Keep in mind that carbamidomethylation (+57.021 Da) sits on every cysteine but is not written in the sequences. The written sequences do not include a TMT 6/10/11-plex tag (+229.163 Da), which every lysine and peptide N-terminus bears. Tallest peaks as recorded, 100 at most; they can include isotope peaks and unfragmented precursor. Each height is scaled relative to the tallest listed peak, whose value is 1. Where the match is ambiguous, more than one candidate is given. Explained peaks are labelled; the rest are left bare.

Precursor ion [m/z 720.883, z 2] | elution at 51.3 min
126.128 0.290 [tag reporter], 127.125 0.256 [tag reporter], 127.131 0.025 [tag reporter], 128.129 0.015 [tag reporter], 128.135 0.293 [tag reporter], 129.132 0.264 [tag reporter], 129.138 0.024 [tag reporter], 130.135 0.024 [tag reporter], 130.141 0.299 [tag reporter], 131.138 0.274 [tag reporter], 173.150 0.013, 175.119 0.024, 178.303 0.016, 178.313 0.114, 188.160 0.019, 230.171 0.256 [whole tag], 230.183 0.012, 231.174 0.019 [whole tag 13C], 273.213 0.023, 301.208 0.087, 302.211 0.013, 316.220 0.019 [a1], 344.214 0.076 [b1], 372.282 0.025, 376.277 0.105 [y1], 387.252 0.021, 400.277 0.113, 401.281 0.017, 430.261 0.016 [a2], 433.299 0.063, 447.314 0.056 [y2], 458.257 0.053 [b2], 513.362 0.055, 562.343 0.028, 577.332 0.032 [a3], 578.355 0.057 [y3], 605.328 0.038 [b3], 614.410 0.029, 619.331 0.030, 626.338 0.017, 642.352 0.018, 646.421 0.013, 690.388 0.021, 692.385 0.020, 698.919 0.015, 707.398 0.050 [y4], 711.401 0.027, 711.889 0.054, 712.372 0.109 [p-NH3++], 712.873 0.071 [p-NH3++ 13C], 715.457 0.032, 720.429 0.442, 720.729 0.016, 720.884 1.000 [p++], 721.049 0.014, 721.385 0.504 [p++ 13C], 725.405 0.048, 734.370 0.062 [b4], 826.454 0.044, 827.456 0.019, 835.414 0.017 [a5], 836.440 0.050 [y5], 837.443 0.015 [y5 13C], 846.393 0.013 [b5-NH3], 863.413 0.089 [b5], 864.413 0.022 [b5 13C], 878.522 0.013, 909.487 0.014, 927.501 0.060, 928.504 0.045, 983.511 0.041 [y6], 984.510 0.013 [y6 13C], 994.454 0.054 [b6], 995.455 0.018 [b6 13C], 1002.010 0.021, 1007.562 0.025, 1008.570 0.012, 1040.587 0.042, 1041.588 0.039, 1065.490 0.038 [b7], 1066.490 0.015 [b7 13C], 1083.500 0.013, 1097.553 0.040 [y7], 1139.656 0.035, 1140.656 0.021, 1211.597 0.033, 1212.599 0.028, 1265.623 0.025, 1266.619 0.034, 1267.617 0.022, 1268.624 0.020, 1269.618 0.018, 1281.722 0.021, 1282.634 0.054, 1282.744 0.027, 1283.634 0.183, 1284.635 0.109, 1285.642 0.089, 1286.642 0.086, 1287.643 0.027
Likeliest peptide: NNFEEMAK
Match confidence: confident
PTMs: only the fixed ones; Elemental formula: C57[13C]8H103N13[15N]2O19S; Bonds covered: 7 of 7; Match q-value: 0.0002; Order not fixed by the main ion series: none
Probably co-isolated: AVITTYEGK, charge 2, m/z 720.43; its peaks: b2 = 400.277 | y2 = 433.299 | b3 = 513.362 | y3 = 562.343 | b4 = 614.410 | b5 = 715.457 | y4 = 725.405 | y5 = 826.454 | b6 = 878.522 | y6 = 927.501 | b7 = 1007.562 | y7 = 1040.587 | y8 = 1139.656

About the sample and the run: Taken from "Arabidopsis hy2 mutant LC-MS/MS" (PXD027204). Sample species: Arabidopsis thaliana. Conditions of this sample: strain: Col-4; material: seedlings; genotype: wild type; medium: half-strength Murashige and Skoog, 1% sucrose, agar; fraction: 5. The enzyme used for digestion was trypsin. For these measurements the instrument was Orbitrap Fusion Lumos and fragmentation was done by HCD.